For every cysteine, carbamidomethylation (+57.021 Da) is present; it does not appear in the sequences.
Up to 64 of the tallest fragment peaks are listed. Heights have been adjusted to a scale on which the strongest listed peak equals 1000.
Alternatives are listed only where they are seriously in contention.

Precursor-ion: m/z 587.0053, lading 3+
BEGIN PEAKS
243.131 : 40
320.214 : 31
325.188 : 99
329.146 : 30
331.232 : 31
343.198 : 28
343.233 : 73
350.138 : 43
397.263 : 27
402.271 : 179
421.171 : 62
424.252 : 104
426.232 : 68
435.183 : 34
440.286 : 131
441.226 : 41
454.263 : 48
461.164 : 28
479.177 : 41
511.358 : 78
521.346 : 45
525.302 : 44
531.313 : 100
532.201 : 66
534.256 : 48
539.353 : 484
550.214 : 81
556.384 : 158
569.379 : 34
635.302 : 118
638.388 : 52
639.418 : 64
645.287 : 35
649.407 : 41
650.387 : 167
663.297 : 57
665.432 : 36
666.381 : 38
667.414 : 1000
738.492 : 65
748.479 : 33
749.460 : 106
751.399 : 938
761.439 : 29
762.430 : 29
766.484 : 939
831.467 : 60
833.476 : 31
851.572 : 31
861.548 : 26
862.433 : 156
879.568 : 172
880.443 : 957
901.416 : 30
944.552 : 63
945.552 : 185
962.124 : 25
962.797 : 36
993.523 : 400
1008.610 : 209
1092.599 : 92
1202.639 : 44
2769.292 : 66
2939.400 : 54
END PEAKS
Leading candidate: KLTPVQVLEYGEAIAK
Confidence: secure
Next best: nothing close
PTMs: none
Molecular formula: C81H135N19O24
Bonds covered: 10 of 15
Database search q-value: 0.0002
Protein match: Sorbin and SH3 domain-containing protein 1 (SORBS1, Q9BX66)
Taxon: Homo sapiens
Explained peaks: 667.414 = b6, 880.443 = y8, 766.484 = b7, 751.399 = y7, 539.353 = b5, 993.523 = y9, 1008.610 = b9, 402.271 = y4, 879.568 = b8, 650.387 = b6-NH3, 862.433 = y8-H2O, 440.286 = b4, 749.460 = b7-NH3, 424.252 = internal-PVQV, 531.313 = y5, 325.188 = internal-PVQ, 1092.599 = y10, 511.358 = a5, 343.233 = b3, 426.232 = internal-TPVQ, 738.492 = a7, 639.418 = a6, 421.171 = internal-YGEA, 521.346 = b5-H2O, 1202.639 = y11-H2O, 649.407 = b6-H2O, 479.177 = internal-EYGE, 666.381 = internal-PVQVLE, 748.479 = b7-H2O, 851.572 = a8, 331.232 = y3, 762.430 = b14-H2O 2+, 861.548 = b8-H2O

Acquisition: Biological source: Homo sapiens. The enzyme used for digestion was trypsin. The spectra were recorded on timsTOF Pro. Note that fragments of known charge are reported as if singly charged.